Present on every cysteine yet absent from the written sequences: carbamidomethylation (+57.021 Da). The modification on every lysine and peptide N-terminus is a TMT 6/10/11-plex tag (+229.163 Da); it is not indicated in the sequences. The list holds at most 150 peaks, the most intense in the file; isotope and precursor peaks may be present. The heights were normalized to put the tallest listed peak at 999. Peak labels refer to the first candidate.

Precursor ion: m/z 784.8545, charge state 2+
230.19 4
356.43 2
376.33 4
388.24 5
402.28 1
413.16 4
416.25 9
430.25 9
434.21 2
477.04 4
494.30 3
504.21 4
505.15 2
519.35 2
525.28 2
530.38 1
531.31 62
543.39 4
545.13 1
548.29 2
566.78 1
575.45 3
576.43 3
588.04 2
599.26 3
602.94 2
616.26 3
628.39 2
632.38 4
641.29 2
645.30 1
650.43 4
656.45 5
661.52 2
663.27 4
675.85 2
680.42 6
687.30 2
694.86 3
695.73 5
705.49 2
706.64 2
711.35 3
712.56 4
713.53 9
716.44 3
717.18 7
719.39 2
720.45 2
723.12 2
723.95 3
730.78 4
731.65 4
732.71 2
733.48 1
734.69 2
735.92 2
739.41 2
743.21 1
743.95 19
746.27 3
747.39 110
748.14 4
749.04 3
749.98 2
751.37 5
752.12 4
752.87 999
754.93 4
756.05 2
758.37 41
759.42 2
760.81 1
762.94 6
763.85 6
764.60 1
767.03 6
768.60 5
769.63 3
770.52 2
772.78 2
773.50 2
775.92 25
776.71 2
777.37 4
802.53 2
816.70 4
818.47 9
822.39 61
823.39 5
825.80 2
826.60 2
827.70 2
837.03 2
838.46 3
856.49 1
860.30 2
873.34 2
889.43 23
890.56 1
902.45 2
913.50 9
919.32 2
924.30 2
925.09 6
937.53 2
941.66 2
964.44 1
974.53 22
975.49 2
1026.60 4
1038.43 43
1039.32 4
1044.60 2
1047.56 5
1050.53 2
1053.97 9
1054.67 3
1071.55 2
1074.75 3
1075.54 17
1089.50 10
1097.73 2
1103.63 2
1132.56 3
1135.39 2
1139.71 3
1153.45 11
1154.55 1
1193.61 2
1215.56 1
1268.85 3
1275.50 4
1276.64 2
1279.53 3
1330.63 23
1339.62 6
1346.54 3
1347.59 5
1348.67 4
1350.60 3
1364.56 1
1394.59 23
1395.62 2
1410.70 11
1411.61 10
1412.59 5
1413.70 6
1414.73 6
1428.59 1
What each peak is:
- 531.31: b2
- 747.39: b4
- 775.92: p-18^2+
- 822.39: y7
- 823.39: y7 13C
- 889.43: b6
- 890.56: b6 13C
- 1038.43: y9
- 1039.32: y9 13C
- 1394.59: b10
- 1395.62: b10 13C
Leading candidate: WDTDAAWGM[Oxidation]DR
Reliability: firm
Alternative assignments: none close
PTMs: oxidation on M9; Formula: C65[13C]4H98N17[15N]O22S; Theoretical neutral mass: 1567.6928 Da; Share of listed intensity explained: 19%; Protein match: ADP-ribosylation factor GTPase-activating protein 2 (ARFGAP2, Q8N6H7); Species: Homo sapiens; Observed mass: 1567.694 Da; Residues whose order the peaks leave open: W1-D2, T3-D4, W7-D10

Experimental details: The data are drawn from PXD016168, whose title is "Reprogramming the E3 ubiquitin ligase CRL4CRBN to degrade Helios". Sample origin: Homo sapiens. Sample conditions: run type: fraction series; strain: Jurkat; material: cells; health: T-cell acute lymphoblastic leukemia cell line; time: 4 hours; tmt channels: vehicle (DMSO) x3, ALV1 1 µM, ALV2 1 µM; fraction: 9. The digest was prepared with trypsin. Acquisition details: instrument Orbitrap Fusion Lumos, fragmentation CID. The fragment scans are low resolution (about ±0.5 m/z).